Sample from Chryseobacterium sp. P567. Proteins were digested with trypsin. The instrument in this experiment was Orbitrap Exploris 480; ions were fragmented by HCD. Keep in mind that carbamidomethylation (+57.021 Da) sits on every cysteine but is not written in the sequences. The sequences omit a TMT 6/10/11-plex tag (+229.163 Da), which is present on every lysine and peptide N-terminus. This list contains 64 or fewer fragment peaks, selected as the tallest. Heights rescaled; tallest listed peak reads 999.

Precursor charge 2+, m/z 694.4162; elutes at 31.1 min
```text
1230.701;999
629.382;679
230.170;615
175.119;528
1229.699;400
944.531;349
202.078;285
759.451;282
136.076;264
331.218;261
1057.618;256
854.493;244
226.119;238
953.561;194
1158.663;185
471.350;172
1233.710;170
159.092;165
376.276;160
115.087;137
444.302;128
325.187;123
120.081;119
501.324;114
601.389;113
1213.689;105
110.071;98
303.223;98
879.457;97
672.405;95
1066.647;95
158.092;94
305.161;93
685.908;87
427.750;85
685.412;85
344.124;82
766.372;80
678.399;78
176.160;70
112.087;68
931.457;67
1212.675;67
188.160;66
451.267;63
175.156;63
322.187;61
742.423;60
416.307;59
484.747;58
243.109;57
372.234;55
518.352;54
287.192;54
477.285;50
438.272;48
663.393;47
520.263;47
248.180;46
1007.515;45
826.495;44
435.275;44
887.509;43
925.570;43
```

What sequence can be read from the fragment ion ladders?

Precursor m/z = 694.4162, charge = 2+, neutral mass = 1386.818 Da.

Start at 19.018 (water plus a proton) and follow the y series from the C-terminus:
y1 175.119: +156.101 = R
y2 322.187: +147.068 = F
y3 435.275: +113.088 = L/I
y 759.451: +324.176 = residues left unassigned
y 887.509: +128.058 = Q
y 944.531: +57.022 = G
y 1057.618: +113.087 = L/I
Intact peptide (MH+) less the final y ion: 330.21 = T with the terminal +229.16

The b ions, taken from the N-terminus, build up from a proton (1.007):
b1 331.218: +330.211 = T with the terminal +229.16
b2 444.302: +113.084 = L/I
b3 501.324: +57.022 = G
b4 629.382: +128.058 = Q
b6 854.493: +225.111 = a gap that fits P + Q (order open)
b7 953.561: +99.068 = V
b8 1066.647: +113.086 = L/I
Final b -> MH+ less water: 303.17 = a gap that fits F + R (order open)

The steps fix TLGQ{225.111}VLFR, where a mass stands for residues that they leave open. L stands for leucine or isoleucine, which have the same mass.

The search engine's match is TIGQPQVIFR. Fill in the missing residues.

225.111 = PQ (calculated 225.111)
Calculated mass 1386.819 Da; observed 1386.818 Da.

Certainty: almost certain
Peaks accounted for:
imm. R-NH3	112.087
imm. F	120.081
y1-NH3	158.092
y1	175.119
QP internal	226.119
tag ion	230.170
a1	303.223
y2-NH3	305.161
y2	322.187
PQV internal	325.187
b1	331.218
a2	416.307
y3	435.275
PQVI internal	438.272
b2	444.302
b3	501.324
a4	601.389
b4	629.382
precursor-H2O++	685.412
precursor-NH3++	685.908
y6-NH3	742.423
y6	759.451
a6	826.495
b6	854.493
y7	887.509
a7	925.570
y8	944.531
b7	953.561
y9	1057.618
b8	1066.647